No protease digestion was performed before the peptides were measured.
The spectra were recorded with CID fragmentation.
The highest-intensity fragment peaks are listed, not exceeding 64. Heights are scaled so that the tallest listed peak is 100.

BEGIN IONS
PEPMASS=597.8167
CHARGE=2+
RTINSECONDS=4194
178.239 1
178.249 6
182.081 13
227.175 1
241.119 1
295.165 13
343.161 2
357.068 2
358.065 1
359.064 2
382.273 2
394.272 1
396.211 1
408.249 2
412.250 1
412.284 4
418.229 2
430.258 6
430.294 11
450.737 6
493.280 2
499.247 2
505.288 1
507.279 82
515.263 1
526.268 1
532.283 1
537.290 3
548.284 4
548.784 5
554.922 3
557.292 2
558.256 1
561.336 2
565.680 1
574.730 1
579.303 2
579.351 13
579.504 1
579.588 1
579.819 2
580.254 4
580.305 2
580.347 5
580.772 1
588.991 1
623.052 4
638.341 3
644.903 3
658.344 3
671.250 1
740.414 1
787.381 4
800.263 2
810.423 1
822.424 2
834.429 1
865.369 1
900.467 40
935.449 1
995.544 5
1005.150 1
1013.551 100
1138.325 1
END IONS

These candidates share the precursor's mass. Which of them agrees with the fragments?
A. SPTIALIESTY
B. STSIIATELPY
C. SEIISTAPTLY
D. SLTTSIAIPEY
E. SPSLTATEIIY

The answer is E.

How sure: 98%
Identified fragments: 182.081 [y1]; 227.175 [int(II)]; 295.165 [y2]; 408.249 [y3]; 537.290 [y4]; 557.292 [b6]; 638.341 [y5]; 658.344 [b7]; 787.381 [b8]; 810.423 [y7]; 900.467 [b9]; 995.544 [b10-H2O]; 1013.551 [b10]